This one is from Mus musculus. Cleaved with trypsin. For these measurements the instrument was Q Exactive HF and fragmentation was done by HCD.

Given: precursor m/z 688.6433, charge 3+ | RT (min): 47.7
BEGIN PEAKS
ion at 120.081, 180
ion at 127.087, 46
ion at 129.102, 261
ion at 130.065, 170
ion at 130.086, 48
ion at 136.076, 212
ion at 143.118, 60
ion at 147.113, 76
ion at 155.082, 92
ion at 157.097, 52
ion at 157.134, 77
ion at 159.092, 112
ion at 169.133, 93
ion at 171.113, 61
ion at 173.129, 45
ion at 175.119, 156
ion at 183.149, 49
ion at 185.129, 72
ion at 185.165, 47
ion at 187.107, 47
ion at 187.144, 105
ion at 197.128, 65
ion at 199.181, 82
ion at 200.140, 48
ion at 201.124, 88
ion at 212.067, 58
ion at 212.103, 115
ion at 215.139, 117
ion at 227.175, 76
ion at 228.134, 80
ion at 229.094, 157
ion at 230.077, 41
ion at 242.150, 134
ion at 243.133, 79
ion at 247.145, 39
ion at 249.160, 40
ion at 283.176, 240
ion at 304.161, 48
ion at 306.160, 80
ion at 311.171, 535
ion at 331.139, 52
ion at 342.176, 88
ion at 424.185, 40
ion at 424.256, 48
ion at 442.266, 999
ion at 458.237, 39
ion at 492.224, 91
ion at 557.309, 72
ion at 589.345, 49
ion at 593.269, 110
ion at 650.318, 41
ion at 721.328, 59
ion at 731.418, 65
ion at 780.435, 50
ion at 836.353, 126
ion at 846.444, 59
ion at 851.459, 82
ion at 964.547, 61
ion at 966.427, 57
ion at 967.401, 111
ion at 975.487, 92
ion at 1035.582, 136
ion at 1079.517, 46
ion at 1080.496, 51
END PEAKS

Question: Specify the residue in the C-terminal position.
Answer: Arginine, R.

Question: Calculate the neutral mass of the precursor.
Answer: 2062.908 Da [(m/z − 1.00728) × 3].

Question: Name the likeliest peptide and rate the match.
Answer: GPEGTPASWTLMDQTGEMR (99%)

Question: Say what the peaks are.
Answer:
y1	175.119
y7	836.353
immonium W	159.092
y8	967.401
y5	593.269
b2	155.082
y4	492.224
y2	306.160
y6	721.328
b10-H2O	966.427
y9	1080.496
a2	127.087
b11-H2O	1079.517
b5-H2O	424.185

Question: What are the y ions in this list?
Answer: y1, y2, y4, y5, y6, y7, y8 and y9.

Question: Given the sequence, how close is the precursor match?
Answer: The error is -0.4 ppm relative to the theoretical m/z of 688.6436.

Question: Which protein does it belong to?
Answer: Glycine N-acyltransferase (Glyat, Q91XE0), residues 211 to 229.